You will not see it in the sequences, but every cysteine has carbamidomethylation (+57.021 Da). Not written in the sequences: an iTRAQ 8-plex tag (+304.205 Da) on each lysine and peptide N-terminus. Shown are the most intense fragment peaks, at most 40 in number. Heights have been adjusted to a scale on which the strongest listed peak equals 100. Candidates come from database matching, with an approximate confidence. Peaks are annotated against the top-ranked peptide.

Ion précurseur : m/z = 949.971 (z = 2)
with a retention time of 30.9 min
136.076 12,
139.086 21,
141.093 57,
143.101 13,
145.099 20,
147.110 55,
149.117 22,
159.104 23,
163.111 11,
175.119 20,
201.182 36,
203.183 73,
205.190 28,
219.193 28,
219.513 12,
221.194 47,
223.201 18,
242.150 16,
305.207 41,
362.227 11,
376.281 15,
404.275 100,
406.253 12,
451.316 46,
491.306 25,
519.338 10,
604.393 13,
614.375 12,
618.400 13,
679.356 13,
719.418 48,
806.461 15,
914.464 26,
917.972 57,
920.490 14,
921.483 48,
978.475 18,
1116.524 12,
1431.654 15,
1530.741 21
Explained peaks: y1 (451.316) | y2 (614.375) | y5 (978.475) | b1 (404.275) | b2 (491.306) | b3 (604.393) | b4 (719.418) | b5 (806.461) | b6 (921.483) | y5-64 (914.464) | y7-64 (1116.524) | y10-64 (1431.654) | a1 (376.281) | precursor-64^2 (917.972) | immonium Y (136.076)
Assignment: VSLDSN[Deamidated]GCM[Oxidation]YK 0.95
Modifications: deamidation on N6 and oxidation on M9
Calculated mass: 1897.9375 Da
Bond coverage: 8 of 10
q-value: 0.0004
Residues whose order the peaks leave open: G7-M9

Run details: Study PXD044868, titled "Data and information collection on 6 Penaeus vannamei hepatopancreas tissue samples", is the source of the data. The sample under study is from Penaeus vannamei. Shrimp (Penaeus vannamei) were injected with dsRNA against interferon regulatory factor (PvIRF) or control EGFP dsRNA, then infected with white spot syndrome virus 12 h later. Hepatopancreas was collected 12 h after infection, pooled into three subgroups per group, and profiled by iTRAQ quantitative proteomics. Sample conditions: material: hepatopancreas; treatment: white spot syndrome virus infection; time: 12 h post infection. Digestion was done with trypsin. The measurements were made on Q Exactive HF.